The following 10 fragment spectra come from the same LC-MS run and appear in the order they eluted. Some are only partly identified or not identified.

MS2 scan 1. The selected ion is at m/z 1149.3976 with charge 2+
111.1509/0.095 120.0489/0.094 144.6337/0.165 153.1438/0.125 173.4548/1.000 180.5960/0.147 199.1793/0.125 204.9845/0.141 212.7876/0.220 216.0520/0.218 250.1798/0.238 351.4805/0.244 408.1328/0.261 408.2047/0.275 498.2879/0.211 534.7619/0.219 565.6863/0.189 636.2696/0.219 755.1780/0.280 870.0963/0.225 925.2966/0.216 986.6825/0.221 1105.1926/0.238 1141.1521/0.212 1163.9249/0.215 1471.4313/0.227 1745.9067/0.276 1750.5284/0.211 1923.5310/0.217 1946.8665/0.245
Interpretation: none found

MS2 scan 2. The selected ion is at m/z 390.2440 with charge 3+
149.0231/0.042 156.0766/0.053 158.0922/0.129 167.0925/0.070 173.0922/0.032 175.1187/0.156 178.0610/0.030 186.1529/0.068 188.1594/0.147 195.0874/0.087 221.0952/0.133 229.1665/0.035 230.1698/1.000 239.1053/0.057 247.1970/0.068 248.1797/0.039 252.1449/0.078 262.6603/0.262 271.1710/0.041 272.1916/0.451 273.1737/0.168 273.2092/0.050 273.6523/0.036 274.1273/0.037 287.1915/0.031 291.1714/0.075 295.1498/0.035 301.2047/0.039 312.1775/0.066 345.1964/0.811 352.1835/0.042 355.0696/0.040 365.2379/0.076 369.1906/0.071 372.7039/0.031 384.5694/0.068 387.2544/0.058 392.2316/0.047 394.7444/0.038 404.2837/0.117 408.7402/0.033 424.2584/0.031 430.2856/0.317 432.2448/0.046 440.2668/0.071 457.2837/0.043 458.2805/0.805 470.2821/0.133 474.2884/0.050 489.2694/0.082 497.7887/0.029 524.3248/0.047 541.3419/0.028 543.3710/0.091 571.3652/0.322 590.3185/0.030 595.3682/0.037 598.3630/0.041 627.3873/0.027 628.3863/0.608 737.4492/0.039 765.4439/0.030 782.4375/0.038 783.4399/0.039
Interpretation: unknown

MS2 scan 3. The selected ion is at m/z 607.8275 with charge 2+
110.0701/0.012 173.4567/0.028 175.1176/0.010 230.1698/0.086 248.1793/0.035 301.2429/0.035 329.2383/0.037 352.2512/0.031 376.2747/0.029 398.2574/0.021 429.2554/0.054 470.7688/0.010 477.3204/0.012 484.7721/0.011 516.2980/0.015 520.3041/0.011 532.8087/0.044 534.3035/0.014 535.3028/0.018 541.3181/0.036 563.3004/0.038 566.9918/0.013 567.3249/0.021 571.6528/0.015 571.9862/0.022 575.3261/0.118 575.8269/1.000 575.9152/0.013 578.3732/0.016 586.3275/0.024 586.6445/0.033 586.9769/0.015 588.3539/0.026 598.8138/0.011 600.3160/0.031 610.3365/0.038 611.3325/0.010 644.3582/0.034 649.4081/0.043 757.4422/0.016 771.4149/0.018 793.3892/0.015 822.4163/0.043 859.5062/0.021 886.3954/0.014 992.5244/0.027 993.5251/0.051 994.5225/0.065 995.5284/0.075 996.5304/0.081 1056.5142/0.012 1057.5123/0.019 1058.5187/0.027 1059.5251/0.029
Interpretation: none found

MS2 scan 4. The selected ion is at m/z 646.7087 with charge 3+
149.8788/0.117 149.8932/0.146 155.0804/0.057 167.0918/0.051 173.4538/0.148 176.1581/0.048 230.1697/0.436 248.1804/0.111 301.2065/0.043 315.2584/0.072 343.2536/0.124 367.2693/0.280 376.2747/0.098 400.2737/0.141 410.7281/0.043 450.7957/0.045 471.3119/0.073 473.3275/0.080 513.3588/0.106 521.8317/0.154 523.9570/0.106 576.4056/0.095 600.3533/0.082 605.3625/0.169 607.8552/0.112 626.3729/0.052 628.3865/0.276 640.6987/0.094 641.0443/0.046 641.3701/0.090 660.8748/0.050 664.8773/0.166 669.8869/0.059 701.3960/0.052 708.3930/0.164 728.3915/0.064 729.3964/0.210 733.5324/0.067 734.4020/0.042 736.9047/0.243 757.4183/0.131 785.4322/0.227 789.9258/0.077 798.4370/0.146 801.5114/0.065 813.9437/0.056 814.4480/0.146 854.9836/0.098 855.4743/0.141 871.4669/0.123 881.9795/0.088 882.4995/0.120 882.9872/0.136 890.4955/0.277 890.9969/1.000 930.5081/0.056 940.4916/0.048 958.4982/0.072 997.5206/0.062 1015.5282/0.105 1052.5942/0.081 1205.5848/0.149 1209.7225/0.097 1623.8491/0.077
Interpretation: [+229.1629]-LQEM[+15.9949]ETDLK[+229.1629]K[+229.1629]
P(correct): 30%
Fragment assignments: 230.17 (intact tag); 315.26 (a1); 343.25 (b1); 367.27 (y2^2+); 376.27 (y1); 471.31 (b2); 600.35 (b3); 660.87 (y7-H2O^2+); 669.89 (y7^2+); 733.53 (y2); 734.40 (y8^2+); 789.93 (y9-NH3^2+); 798.44 (y9^2+); 1205.58 (b8)

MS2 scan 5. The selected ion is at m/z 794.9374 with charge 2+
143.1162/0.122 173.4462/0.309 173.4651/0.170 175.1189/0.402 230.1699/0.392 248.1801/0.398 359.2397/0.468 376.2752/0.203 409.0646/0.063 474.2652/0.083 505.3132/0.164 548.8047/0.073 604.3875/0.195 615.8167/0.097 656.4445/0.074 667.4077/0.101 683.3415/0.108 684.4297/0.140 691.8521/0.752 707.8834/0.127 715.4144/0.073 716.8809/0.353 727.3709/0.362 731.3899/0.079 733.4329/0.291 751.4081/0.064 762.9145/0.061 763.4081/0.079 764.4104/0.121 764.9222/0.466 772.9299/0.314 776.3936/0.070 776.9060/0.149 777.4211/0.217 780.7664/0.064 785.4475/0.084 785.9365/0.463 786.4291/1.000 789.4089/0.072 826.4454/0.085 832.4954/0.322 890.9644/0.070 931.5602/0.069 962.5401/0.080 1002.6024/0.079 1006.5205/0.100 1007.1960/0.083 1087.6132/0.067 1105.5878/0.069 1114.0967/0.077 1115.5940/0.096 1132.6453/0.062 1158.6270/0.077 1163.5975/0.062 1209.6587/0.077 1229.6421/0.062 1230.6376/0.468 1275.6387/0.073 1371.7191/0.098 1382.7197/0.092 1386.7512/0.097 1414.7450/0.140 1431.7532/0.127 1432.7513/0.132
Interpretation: no confident match

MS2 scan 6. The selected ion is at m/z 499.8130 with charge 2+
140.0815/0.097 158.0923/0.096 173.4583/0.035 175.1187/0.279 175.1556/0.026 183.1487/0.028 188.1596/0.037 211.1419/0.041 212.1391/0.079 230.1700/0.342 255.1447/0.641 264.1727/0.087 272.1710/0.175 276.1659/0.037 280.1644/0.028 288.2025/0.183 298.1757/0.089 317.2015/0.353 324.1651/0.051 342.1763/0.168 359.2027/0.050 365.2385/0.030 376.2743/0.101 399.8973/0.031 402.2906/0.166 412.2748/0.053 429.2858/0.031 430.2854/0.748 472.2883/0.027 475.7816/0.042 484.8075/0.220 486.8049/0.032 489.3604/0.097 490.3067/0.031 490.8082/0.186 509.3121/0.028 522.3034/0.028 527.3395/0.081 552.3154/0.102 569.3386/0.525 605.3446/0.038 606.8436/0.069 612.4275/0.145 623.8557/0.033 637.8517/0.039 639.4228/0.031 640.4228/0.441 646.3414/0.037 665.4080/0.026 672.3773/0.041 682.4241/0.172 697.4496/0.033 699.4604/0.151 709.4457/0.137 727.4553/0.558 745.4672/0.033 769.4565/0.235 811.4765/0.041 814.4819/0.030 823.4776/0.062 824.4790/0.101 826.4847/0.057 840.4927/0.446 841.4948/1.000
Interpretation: [+229.1629]-SLPLSPR
P(correct): 95%
Modifications: a TMT 6/10/11-plex tag on the N-terminus
Formula: C42[13C]4H80N11[15N]O12
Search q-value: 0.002
Fragment assignments: 158.09 (y1-NH3); 175.12 (y1); 183.15 (internal LP-CO); 211.14 (internal LP); 230.17 (intact tag); 255.14 (y2-NH3); 272.17 (y2); 276.17 (y5-H2O^2+); 280.16 (internal PLS-H2O); 298.18 (internal PLS); 317.20 (b1); 342.18 (y3-NH3); 359.20 (y3); 402.29 (a2); 412.27 (b2-H2O); 430.29 (b2); 472.29 (y4); 490.81 (precursor-H2O^2+); 527.34 (b3); 552.32 (y5-NH3); 569.34 (y5); 612.43 (a4); 640.42 (b4); 682.42 (y6); 699.46 (a5); 709.45 (b5-H2O); 727.46 (b5)

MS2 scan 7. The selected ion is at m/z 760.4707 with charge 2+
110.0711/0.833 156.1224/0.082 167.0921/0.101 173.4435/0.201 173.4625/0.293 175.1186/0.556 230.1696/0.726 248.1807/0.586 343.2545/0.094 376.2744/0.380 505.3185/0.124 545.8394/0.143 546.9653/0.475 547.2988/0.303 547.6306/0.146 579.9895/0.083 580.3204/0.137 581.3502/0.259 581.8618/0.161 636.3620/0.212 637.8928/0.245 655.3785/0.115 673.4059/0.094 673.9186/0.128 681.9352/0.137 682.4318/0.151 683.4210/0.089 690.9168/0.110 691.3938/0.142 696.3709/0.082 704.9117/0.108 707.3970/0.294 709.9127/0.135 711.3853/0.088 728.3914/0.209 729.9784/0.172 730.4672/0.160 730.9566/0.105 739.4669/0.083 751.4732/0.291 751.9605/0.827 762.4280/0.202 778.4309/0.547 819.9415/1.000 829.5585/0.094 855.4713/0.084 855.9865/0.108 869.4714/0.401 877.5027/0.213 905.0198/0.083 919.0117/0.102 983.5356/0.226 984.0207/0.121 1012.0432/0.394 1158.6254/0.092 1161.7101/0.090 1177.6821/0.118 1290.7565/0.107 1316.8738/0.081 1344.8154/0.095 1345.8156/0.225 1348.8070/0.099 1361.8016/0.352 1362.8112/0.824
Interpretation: [+229.1629]-LK[+229.1629]EFNALAR
P(correct): 50%
Fragment assignments: 175.12 (y1); 230.17 (intact tag); 343.25 (b1); 545.84 (b5^2+); 581.35 (b6^2+); 637.89 (b7^2+); 673.41 (b8^2+); 691.39 (y6); 751.47 (precursor-H2O^2+); 751.96 (precursor-NH3^2+); 829.56 (b3); 1161.71 (b6); 1177.68 (y8); 1345.82 (b8)

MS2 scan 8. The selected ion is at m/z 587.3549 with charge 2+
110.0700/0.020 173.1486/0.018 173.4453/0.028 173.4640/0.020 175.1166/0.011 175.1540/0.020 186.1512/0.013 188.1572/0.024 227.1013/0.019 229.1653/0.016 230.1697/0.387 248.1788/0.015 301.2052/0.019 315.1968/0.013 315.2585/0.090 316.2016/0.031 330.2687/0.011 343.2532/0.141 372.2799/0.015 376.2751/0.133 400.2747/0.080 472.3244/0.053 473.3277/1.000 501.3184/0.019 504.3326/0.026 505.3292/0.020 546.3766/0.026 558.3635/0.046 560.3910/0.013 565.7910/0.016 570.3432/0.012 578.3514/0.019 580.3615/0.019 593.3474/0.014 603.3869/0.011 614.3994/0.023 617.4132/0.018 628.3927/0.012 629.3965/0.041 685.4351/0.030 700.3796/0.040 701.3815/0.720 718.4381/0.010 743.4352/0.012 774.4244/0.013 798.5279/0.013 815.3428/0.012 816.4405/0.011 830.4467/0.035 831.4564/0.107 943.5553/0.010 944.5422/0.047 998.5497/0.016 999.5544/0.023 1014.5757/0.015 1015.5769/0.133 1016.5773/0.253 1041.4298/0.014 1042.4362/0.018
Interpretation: no reliable match

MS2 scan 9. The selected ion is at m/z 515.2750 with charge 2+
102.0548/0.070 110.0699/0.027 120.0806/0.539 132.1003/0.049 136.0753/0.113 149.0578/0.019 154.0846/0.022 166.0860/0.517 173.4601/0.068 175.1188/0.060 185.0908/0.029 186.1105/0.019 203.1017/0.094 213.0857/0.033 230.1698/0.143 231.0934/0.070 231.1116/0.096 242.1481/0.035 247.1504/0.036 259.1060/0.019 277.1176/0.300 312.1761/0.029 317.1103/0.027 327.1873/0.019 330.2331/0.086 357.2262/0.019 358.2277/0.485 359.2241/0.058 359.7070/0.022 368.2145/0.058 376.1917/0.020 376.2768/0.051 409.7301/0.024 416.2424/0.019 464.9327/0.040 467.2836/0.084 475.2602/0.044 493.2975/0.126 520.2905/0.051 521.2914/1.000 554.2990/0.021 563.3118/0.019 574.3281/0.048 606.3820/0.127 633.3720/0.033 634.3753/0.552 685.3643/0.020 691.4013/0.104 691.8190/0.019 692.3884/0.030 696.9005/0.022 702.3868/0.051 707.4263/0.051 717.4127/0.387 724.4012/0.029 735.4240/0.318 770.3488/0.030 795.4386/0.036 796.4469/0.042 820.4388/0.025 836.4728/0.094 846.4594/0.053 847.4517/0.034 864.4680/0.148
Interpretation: not identified

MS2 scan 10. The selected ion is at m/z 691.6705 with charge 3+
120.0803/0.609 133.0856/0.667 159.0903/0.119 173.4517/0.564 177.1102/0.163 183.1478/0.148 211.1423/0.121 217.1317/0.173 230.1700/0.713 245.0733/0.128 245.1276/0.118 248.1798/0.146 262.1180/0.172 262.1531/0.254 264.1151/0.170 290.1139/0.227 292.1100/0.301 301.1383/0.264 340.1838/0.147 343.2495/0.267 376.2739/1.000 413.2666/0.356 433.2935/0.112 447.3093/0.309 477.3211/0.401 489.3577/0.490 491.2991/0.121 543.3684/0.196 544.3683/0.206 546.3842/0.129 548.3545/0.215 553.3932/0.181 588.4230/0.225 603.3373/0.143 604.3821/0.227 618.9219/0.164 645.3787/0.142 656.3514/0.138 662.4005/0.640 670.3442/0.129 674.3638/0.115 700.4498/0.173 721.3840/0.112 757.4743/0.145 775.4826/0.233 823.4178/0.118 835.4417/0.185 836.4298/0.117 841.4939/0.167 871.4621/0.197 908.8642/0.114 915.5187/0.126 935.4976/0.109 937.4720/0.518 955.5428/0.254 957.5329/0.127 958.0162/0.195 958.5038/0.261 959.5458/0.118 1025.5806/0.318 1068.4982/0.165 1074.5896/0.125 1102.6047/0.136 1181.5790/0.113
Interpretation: not identified

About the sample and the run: Species: Arabidopsis thaliana. Cleaved with trypsin. Recorded with HCD fragmentation (instrument: Q Exactive).